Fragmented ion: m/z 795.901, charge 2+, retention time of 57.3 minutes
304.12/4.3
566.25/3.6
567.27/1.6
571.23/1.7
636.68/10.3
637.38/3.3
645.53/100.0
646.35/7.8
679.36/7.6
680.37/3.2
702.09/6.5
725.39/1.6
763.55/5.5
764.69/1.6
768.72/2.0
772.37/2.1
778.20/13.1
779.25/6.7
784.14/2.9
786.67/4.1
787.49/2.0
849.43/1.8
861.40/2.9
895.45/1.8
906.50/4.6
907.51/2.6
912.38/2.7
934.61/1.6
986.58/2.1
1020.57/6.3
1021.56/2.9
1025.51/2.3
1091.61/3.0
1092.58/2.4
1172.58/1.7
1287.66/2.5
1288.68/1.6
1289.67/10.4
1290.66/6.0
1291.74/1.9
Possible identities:
1. MGIPTANGAVLFDER 99%
Formula: C69H111N19O22S
Monoisotopic mass: 1589.7872 Da
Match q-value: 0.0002
Measured neutral mass: 1589.787 Da
Residues whose order the peaks leave open: M1-G2, P4-T5, G8-A9, E14-R15
Ions assigned: [(304.12, "y2"), (566.25, "y4"), (567.27, "y4 isotope"), (636.68, "y12-H2O++"), (645.53, "y12++"), (679.36, "y5"), (680.37, "y5 isotope"), (702.09, "y13++"), (725.39, "b8-NH3"), (778.20, "y6"), (779.25, "y6 isotope"), (895.45, "b10-NH3"), (906.50, "y8"), (907.51, "y8 isotope"), (912.38, "b10"), (1020.57, "y9"), (1021.56, "y9 isotope"), (1025.51, "b11"), (1091.61, "y10"), (1092.58, "y10 isotope"), (1172.58, "b12"), (1287.66, "b13"), (1288.68, "b13 isotope"), (1289.67, "y12"), (1290.66, "y12 isotope")]

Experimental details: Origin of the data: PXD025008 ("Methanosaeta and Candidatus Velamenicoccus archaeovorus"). Differential ultracentrifugation (10 000 S and 100 S), protein extraction, SDS-PAGE with 10 slices per lane, in-gel trypsin digestion, C18 ZipTip cleanup, Easy-nLC II nano-HPLC with LTQ Orbitrap Velos MS/MS. Sample details: run type: fraction series; organism: Methanosaeta and Candidatus Velamenicoccus archaeovorus (enrichment culture); material: cells; medium: methanogenic medium with limonene as carbon source; extract: 10 000 S pellet (10kS cells); fraction: gel slice 01. Enzymatic digestion was performed using trypsin. Spectra were acquired by CID fragmentation; the instrument was LTQ Orbitrap Velos. MS2 resolution: low (0.5 m/z tolerance).